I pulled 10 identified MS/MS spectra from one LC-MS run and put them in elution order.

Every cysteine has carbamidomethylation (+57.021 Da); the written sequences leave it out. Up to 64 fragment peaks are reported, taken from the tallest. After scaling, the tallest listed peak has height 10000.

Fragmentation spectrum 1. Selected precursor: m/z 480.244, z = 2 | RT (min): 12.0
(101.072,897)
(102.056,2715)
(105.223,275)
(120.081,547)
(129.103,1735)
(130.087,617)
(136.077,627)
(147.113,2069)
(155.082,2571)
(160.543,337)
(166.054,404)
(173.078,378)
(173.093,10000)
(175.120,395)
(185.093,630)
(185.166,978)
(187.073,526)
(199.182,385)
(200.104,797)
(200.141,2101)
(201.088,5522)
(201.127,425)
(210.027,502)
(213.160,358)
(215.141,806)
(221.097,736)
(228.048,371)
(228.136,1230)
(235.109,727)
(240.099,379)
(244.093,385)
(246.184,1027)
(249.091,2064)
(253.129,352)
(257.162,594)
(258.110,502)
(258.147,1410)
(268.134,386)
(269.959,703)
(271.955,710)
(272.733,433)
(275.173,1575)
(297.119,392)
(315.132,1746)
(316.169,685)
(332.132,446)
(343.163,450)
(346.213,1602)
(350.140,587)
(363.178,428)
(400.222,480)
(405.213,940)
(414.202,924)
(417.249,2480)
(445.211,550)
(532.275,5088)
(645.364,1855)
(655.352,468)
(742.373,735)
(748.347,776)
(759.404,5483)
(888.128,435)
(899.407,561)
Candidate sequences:
1. AENIDAAQK | 99%
PTMs: none
Elemental formula: C39H66N12O16
Protein: Fructose-bisphosphate aldolase (AXG93_4324s1250, A0A176VZW8)
Residues: 312-320
Measured neutral mass: 958.473 Da
Peak identities: [(147.113, "y1"), (275.173, "y2"), (346.213, "y3"), (417.249, "y4"), (532.275, "y5"), (645.364, "y6"), (759.404, "y7"), (201.088, "b2"), (315.132, "b3"), (129.103, "y1-H2O"), (130.087, "y1-NH3"), (257.162, "y2-H2O"), (258.147, "y2-NH3"), (400.222, "y4-NH3"), (742.373, "y7-NH3"), (297.119, "b3-H2O"), (173.093, "a2"), (187.073, "internal-DA"), (200.104, "internal-AQ"), (200.141, "internal-NI-CO"), (228.136, "internal-NI"), (244.093, "internal-EN"), (258.110, "internal-DAA"), (343.163, "internal-NID"), (414.202, "internal-NIDA"), (101.072, "imm. Q"), (102.056, "imm. E")]

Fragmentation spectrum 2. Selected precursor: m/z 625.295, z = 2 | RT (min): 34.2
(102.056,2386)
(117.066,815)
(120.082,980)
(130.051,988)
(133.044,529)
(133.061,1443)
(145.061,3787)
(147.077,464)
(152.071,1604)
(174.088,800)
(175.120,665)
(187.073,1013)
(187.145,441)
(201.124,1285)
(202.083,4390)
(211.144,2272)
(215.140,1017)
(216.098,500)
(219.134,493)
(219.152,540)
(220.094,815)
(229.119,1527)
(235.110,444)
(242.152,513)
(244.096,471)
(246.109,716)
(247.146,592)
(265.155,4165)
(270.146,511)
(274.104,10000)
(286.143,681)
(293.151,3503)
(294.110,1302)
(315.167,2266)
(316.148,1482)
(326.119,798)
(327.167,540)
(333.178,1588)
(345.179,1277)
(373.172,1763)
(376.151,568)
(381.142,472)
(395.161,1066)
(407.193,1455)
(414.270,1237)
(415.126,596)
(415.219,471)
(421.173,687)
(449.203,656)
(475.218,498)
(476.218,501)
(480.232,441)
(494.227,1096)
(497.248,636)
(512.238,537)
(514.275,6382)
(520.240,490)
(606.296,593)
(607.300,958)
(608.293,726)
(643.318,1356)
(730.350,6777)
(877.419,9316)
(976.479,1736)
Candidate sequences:
1. SGEVFSEPNQR | 99%
PTMs: none
Elemental formula: C52H80N16O20
Measured neutral mass: 1248.575 Da
Peak identities: [(175.120, "y1"), (514.275, "y4"), (643.318, "y5"), (730.350, "y6"), (877.419, "y7"), (976.479, "y8"), (145.061, "b2"), (274.104, "b3"), (373.172, "b4"), (520.240, "b5"), (497.248, "y4-NH3"), (480.232, "y8-NH3(2+)"), (117.066, "a2"), (246.109, "a3"), (345.179, "a4"), (187.073, "internal-GE"), (201.124, "internal-EV-CO"), (219.152, "internal-VF-CO"), (229.119, "internal-EV"), (235.110, "internal-FS"), (247.146, "internal-VF"), (286.143, "internal-GEV"), (102.056, "imm. E"), (120.082, "imm. F")]

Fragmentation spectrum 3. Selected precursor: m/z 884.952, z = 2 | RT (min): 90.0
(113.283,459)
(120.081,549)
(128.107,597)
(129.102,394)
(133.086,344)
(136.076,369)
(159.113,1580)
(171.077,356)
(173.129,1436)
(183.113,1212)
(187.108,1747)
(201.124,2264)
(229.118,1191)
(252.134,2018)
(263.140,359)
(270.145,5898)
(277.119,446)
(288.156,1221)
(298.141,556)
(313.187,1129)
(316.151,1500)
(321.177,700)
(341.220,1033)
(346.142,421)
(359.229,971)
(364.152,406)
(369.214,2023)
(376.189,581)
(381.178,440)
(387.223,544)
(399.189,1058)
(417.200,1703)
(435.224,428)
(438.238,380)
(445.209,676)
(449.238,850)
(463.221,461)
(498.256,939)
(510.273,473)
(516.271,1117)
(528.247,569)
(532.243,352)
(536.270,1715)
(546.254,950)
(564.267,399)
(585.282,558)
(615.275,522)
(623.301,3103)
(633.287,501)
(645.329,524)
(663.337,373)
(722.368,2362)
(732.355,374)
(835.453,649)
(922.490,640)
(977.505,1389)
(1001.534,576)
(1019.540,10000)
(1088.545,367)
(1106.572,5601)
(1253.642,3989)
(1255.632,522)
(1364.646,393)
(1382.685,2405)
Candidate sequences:
1. VTSVEFSPSIVSSGASSK | 99%
PTMs: none
Elemental formula: C76H125N19O29
Protein: Serine decarboxylase (AXG93_1420s1010, A0A176VWP5)
Residues: 2-19
Measured neutral mass: 1767.889 Da
Peak identities: [(321.177, "y3"), (449.238, "y5"), (536.270, "y6"), (623.301, "y7"), (722.368, "y8"), (835.453, "y9"), (922.490, "y10"), (1019.540, "y11"), (510.273, "y11(2+)"), (1106.572, "y12"), (1253.642, "y13"), (1382.685, "y14"), (201.124, "b2"), (288.156, "b3"), (387.223, "b4"), (516.271, "b5"), (663.337, "b6"), (129.102, "y1-H2O"), (1001.534, "y11-H2O"), (183.113, "b2-H2O"), (270.145, "b3-H2O"), (369.214, "b4-H2O"), (498.256, "b5-H2O"), (645.329, "b6-H2O"), (732.355, "b7-H2O"), (173.129, "a2"), (359.229, "a4"), (159.113, "internal-SV-CO"), (187.108, "internal-SV"), (229.118, "internal-VE"), (277.119, "internal-EF"), (298.141, "internal-SVE-H2O"), (316.151, "internal-SVE"), (346.142, "internal-EFS-H2O"), (364.152, "internal-EFS"), (376.189, "internal-VEF"), (417.200, "internal-TSVE"), (463.221, "internal-SVEF"), (120.081, "imm. F")]

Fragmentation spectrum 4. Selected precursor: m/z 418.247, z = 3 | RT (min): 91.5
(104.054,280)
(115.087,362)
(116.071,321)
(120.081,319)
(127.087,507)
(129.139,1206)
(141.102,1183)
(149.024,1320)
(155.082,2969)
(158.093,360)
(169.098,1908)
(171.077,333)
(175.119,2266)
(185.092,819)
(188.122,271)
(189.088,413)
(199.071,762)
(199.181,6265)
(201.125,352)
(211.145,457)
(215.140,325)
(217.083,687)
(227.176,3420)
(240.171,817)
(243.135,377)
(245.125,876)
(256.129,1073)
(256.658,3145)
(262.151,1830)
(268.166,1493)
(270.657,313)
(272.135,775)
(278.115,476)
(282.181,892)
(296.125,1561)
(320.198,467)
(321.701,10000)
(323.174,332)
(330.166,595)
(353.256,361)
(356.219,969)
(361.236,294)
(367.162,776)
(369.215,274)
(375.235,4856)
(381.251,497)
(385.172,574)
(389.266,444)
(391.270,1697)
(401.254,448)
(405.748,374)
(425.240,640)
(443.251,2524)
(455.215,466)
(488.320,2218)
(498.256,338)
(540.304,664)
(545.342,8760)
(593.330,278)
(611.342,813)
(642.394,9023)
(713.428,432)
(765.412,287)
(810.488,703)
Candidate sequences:
1. LIESPAPGIISR | 99%
PTMs: none
Elemental formula: C56H97N15O17
Protein: ATP synthase subunit alpha, chloroplastic (atpA, P06283)
Residues: 129-140
Measured neutral mass: 1251.719 Da
Peak identities: [(175.119, "y1"), (262.151, "y2"), (375.235, "y3"), (188.122, "y3(2+)"), (488.320, "y4"), (545.342, "y5"), (642.394, "y6"), (321.701, "y6(2+)"), (713.428, "y7"), (810.488, "y8"), (405.748, "y8(2+)"), (227.176, "b2"), (356.219, "b3"), (443.251, "b4"), (540.304, "b5"), (611.342, "b6"), (765.412, "b8"), (158.093, "y1-NH3"), (245.125, "y2-NH3"), (425.240, "b4-H2O"), (593.330, "b6-H2O"), (199.181, "a2"), (127.087, "internal-PG-CO"), (141.102, "internal-PA-CO"), (155.082, "internal-PG"), (169.098, "internal-PA"), (185.092, "internal-SP"), (189.088, "internal-ES-CO"), (199.071, "internal-ES-H2O"), (201.125, "internal-IS"), (215.140, "internal-IE-CO"), (217.083, "internal-ES"), (243.135, "internal-IE"), (256.129, "internal-SPA"), (268.166, "internal-PGI"), (323.174, "internal-PAPG"), (330.166, "internal-IES"), (381.251, "internal-PGII"), (385.172, "internal-ESPA")]

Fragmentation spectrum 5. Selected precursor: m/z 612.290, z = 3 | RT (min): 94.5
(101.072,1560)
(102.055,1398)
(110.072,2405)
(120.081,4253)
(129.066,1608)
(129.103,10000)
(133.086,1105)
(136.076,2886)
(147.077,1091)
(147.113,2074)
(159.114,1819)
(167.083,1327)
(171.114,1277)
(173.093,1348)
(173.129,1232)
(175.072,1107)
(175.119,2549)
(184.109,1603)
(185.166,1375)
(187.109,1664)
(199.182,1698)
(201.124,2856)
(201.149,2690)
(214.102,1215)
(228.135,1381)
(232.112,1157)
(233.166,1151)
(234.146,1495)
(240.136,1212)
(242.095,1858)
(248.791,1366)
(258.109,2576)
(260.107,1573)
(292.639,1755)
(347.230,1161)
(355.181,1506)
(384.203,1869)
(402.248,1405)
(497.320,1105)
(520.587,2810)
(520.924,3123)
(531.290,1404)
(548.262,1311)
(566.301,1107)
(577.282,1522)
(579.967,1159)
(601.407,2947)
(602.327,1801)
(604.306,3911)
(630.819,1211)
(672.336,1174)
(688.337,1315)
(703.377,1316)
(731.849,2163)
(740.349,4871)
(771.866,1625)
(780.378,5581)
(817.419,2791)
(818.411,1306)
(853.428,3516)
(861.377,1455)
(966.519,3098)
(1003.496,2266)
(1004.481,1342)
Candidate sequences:
1. SSTPSDEKWNTAENLR | 99%
PTMs: none
Elemental formula: C76H119N23O30
Measured neutral mass: 1833.848 Da
Peak identities: [(175.119, "y1"), (402.248, "y3"), (531.290, "y4"), (602.327, "y5"), (703.377, "y6"), (817.419, "y7"), (1003.496, "y8"), (566.301, "y9(2+)"), (630.819, "y10(2+)"), (688.337, "y11(2+)"), (731.849, "y12(2+)"), (780.378, "y13(2+)"), (520.587, "y13(3+)"), (175.072, "b2"), (771.866, "y13-NH3(2+)"), (258.109, "b3-H2O"), (147.077, "a2"), (102.055, "imm. E"), (520.924, "y13(3+) isotope")]

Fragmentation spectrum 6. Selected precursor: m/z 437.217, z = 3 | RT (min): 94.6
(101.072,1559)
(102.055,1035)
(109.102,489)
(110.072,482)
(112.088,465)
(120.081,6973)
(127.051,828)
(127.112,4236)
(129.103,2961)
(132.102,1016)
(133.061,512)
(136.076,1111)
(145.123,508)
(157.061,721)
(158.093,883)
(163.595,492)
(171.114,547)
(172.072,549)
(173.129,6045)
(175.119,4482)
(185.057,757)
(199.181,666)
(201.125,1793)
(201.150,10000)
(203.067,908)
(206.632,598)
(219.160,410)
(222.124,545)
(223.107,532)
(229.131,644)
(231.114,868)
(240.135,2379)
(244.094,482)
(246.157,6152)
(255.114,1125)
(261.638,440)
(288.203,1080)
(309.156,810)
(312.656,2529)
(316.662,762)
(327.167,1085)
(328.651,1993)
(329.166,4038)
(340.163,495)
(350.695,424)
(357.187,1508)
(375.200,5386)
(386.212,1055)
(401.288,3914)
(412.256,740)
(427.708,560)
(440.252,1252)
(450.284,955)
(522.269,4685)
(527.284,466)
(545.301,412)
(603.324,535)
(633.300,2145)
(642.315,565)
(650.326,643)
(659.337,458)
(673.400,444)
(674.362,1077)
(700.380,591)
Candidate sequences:
1. EKSLSDQFEAR | 99%
PTMs: none
Elemental formula: C55H88N16O21
Protein: Ribosomal protein L19 (AXG93_1062s1260, A0A176W4P0)
Residues: 152-162
Measured neutral mass: 1308.629 Da
Peak identities: [(175.119, "y1"), (246.157, "y2"), (375.200, "y3"), (522.269, "y4"), (261.638, "y4(2+)"), (650.326, "y5"), (158.093, "y1-NH3"), (229.131, "y2-NH3"), (357.187, "y3-H2O"), (633.300, "y5-NH3"), (316.662, "y5-H2O(2+)"), (240.135, "b2-H2O"), (327.167, "b3-H2O"), (440.252, "b4-H2O"), (527.284, "b5-H2O"), (642.315, "b6-H2O"), (102.055, "a1"), (101.072, "imm. Q"), (112.088, "imm. R-NH3"), (120.081, "imm. F")]

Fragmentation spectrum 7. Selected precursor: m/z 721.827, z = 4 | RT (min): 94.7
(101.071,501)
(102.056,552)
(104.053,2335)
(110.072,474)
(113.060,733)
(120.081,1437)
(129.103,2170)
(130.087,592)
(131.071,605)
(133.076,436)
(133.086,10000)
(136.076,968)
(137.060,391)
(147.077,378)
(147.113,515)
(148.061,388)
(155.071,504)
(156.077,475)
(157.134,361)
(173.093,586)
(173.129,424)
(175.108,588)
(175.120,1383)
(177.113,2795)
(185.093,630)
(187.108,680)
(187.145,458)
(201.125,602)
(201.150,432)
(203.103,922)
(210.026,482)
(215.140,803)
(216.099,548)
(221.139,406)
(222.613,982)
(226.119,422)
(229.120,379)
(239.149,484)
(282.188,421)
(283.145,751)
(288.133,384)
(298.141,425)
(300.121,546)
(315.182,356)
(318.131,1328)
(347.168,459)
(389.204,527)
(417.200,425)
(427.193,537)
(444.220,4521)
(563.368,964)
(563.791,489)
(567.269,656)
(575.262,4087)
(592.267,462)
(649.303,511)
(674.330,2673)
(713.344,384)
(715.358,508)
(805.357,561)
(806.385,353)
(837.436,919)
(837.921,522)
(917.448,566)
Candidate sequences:
1. TTDVTGSVESVETDKGEETNMVMPGDR | 90%
PTMs: none
Elemental formula: C115H190N32O50S2
Measured neutral mass: 2883.279 Da
Peak identities: [(175.120, "y1"), (347.168, "y3"), (444.220, "y4"), (222.613, "y4(2+)"), (288.133, "y5(2+)"), (674.330, "y6"), (805.357, "y7"), (203.103, "b2"), (318.131, "b3"), (417.200, "b4"), (575.262, "b6"), (427.193, "y4-NH3"), (185.093, "b2-H2O"), (300.121, "b3-H2O"), (175.108, "a2"), (389.204, "a4"), (102.056, "imm. E"), (104.053, "imm. M")]

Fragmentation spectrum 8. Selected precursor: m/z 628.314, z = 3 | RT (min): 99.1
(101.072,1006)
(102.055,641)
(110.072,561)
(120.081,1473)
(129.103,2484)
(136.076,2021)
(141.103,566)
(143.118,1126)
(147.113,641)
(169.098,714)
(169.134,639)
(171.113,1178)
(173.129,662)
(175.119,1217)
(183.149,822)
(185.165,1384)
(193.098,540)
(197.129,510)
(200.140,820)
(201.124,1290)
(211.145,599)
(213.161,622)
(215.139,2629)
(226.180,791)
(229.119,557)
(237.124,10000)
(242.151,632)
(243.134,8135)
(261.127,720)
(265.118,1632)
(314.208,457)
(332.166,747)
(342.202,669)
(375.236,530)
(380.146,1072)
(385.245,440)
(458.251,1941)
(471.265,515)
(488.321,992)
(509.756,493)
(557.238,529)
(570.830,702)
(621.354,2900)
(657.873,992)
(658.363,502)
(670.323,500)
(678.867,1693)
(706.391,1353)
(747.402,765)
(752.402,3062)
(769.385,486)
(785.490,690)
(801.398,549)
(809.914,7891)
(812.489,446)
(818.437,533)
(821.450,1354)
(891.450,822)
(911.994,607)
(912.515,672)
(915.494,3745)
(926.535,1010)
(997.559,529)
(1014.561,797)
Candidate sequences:
1. TYDFDTGRDNPLISIR | 99%
PTMs: none
Elemental formula: C82H127N23O28
Measured neutral mass: 1881.920 Da
Peak identities: [(175.119, "y1"), (375.236, "y3"), (488.321, "y4"), (570.830, "y10(2+)"), (621.354, "y11(2+)"), (678.867, "y12(2+)"), (752.402, "y13(2+)"), (809.914, "y14(2+)"), (891.450, "y15(2+)"), (265.118, "b2"), (380.146, "b3"), (801.398, "y14-NH3(2+)"), (237.124, "a2"), (173.129, "internal-IS-CO"), (183.149, "internal-PL-CO"), (201.124, "internal-IS"), (211.145, "internal-PL"), (314.208, "internal-LIS"), (120.081, "imm. F"), (136.076, "imm. Y")]
Another precursor seems to contribute: IEVPAWSDLVK [z=2] - y1 147.113, b2 243.134, b3 342.202, y6 747.402, y8 915.494, y9 1014.561

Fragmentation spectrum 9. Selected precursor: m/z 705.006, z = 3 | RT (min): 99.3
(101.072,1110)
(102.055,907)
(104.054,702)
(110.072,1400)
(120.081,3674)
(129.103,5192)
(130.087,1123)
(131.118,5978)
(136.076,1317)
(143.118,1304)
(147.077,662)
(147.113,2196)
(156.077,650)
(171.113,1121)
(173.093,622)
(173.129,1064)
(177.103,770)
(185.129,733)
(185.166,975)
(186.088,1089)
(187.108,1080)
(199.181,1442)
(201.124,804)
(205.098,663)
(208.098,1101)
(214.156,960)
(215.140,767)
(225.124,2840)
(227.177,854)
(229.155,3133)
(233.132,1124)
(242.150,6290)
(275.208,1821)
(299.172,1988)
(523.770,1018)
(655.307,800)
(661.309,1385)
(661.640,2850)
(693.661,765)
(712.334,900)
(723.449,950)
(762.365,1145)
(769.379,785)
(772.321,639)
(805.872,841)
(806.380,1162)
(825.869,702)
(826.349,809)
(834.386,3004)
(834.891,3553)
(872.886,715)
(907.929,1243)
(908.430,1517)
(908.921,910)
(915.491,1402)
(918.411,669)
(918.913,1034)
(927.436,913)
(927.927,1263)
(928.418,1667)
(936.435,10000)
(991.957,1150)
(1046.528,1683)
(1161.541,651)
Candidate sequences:
1. IQGFGSTNFDMPREEEKK | 99%
PTMs: none
Elemental formula: C91H141N25O31S
Protein: VHS domain-containing protein (AXG93_3005s1230, A0A176WLE0)
Residues: 146-163
Measured neutral mass: 2111.996 Da
Peak identities: [(147.113, "y1"), (275.208, "y2"), (915.491, "y7"), (1046.528, "y8"), (523.770, "y8(2+)"), (762.365, "y12(2+)"), (805.872, "y13(2+)"), (834.386, "y14(2+)"), (907.929, "y15(2+)"), (936.435, "y16(2+)"), (242.150, "b2"), (299.172, "b3"), (129.103, "y1-H2O"), (130.087, "y1-NH3"), (825.869, "y14-NH3(2+)"), (927.436, "y16-H2O(2+)"), (927.927, "y16-NH3(2+)"), (991.957, "y17-NH3(2+)"), (225.124, "b2-NH3"), (214.156, "a2"), (177.103, "internal-GF-CO"), (186.088, "internal-QG"), (205.098, "internal-GF"), (101.072, "imm. Q"), (102.055, "imm. E"), (104.054, "imm. M"), (120.081, "imm. F"), (806.380, "y13(2+) isotope"), (834.891, "y14(2+) isotope"), (908.430, "y15(2+) isotope")]

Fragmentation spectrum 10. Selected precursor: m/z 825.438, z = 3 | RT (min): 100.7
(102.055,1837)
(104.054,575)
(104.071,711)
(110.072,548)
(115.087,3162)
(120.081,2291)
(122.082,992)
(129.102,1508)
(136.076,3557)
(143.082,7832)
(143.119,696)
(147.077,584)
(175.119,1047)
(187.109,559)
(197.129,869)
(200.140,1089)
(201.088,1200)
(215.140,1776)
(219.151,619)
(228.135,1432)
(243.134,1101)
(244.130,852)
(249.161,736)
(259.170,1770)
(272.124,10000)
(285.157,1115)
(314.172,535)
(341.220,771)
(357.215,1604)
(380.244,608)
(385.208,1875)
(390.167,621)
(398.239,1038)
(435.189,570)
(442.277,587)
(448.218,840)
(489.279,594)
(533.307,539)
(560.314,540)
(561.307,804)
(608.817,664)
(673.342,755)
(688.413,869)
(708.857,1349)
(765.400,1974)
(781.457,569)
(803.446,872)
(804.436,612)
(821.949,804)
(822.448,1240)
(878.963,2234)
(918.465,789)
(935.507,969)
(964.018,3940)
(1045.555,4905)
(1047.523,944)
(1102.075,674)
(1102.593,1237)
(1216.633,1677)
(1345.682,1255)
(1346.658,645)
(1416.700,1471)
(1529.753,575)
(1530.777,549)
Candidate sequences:
1. AAEIYGLNILAEGIQDDKANVTR | 99%
PTMs: none
Elemental formula: C107H176N30O37
Protein: Arogenate dehydratase (AXG93_4010s1270, A0A176VH86)
Residues: 286-308
Measured neutral mass: 2473.292 Da
Peak identities: [(175.119, "y1"), (489.279, "y4"), (560.314, "y5"), (688.413, "y6"), (803.446, "y7"), (918.465, "y8"), (1216.633, "y11"), (608.817, "y11(2+)"), (1345.682, "y12"), (673.342, "y12(2+)"), (1416.700, "y13"), (708.857, "y13(2+)"), (765.400, "y14(2+)"), (821.949, "y15(2+)"), (878.963, "y16(2+)"), (935.507, "y17(2+)"), (964.018, "y18(2+)"), (1045.555, "y19(2+)"), (143.082, "b2"), (272.124, "b3"), (385.208, "b4"), (115.087, "a2"), (244.130, "a3"), (357.215, "a4"), (200.140, "internal-KA"), (201.088, "internal-AE"), (215.140, "internal-EI-CO"), (228.135, "internal-LN"), (243.134, "internal-EI"), (285.157, "internal-GLN"), (314.172, "internal-AEI"), (341.220, "internal-LNI"), (398.239, "internal-GLNI"), (448.218, "internal-YGLN"), (102.055, "imm. E"), (136.076, "imm. Y"), (822.448, "y15(2+) isotope")]

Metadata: Taxon: Marchantia polymorpha. Streptavidin or Myc-Trap pulldown, on-bead trypsin digestion, stage-tip desalting; nanoLC C18 (EASY-nLC) coupled to Q Exactive (Plus), DDA Top10/Top15 HCD. Proteins were proteolysed with trypsin. Measured on Q Exactive (HCD).